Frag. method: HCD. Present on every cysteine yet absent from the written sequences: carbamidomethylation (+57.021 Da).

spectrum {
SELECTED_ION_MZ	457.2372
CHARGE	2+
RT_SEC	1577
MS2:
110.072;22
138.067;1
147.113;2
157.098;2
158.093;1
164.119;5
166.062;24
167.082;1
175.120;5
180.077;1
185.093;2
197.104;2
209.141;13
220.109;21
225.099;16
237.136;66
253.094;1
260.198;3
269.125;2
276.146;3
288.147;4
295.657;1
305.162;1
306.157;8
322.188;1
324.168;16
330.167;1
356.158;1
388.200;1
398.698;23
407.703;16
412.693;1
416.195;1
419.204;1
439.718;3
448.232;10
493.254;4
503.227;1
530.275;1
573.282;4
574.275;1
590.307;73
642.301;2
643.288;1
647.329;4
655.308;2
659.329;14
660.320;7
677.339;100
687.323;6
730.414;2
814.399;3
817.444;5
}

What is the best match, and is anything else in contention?
- VHSPGNFR, confident

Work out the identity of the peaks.
  677.339 y6
  590.307 y5
  237.136 b2
  398.698 y7-H2O++
  110.072 Imm-H
  225.099 internal HS
  324.168 b3
  407.703 y7++
  659.329 y6-H2O
  209.141 a2
  448.232 p-H2O++
  306.157 b3-H2O
  175.120 y1
  573.282 y5-NH3
  493.254 y4
  814.399 y7
  269.125 internal PGN
  157.098 internal SP-CO
  185.093 internal SP
  197.104 internal HS-CO
  419.204 y3-NH3
  416.195 internal PGNF
  322.188 y2
  574.275 b6-H2O
  356.158 internal SPGN
  305.162 y2-NH3
  330.167 y6-H2O++
  158.093 y1-NH3
  167.082 internal SP-H2O
  295.657 y5++

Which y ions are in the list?
y1, y2, y4, y5, y6 and y7.